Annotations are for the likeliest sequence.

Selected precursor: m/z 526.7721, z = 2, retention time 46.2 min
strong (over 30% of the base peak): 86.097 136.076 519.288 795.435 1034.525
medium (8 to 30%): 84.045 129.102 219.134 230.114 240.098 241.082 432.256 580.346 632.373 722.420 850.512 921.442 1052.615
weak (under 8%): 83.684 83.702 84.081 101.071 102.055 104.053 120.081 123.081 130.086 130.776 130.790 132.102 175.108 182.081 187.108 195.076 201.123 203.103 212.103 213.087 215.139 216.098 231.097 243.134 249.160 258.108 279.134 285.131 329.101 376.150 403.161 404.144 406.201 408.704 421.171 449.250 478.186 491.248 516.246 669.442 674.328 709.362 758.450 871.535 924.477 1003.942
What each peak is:
* 132.102 = y1+ +I
* 219.134 = y2+ +S
* 432.256 = y4+ +GR
* 519.288 = y5+ +S
* 632.373 = y6+ +L
* 795.435 = y7+ +Y
* 924.477 = y8+ +E
* 258.108 = b2+ +QE
* 421.171 = b3+ +Y
* 921.442 = b8+
* 201.123 = y2-H2O+
* 240.098 = b2-H2O+
* 241.082 = b2-NH3+
* 403.161 = b3-H2O+
* 404.144 = b3-NH3+
* 516.246 = b4-H2O+
* 408.704 = b7-H2O++
* 101.071 = a1+
* 230.114 = a2+
* 84.045 = imm. E-H2O
* 86.097 = imm. L/I
* 102.055 = imm. E
* 136.076 = imm. Y
First choice: QEYLSGRSI
Confidence in the match: very strong, 99%
Formula: C45H73N13O16
Theoretical neutral mass: 1051.5298 Da
Explained intensity: 50%
Backbone bonds with an ion: 7 of 8
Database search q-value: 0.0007
Organism: Homo sapiens
Stretches of unproven order: G6-R7

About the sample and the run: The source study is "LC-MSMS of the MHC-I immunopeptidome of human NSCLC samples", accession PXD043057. Sample species: Homo sapiens. Keep in mind that nobody digested this sample with a protease before measuring it. These spectra were measured on orbitrap.